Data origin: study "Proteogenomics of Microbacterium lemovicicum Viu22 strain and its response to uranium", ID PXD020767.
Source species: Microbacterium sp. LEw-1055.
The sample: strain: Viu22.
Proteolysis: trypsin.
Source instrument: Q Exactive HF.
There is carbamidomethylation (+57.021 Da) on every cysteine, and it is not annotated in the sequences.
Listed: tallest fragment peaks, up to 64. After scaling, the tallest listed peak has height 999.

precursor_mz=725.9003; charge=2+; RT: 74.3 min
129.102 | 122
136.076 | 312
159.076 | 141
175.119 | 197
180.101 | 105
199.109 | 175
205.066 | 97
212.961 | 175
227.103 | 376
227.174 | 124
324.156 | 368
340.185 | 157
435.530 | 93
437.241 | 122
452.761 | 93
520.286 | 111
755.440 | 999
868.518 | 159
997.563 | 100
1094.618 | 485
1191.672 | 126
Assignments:
ion	m/z
y7	755.440
y10	1094.618
int(PE)	227.103
int(PPE)	324.156
y1	175.119
int(TP)	199.109
y8	868.518
int(PEL)	340.185
b2	159.076
y11	1191.672
int(II)	227.174
int(PPEL)	437.241
y9	997.563
Sequence: TGTPPELPAEIIGR [99%]
Molecular formula: C64H107N17O21
Monoisotopic mass: 1449.7827 Da
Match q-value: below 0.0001
Measured neutral mass: 1449.786 Da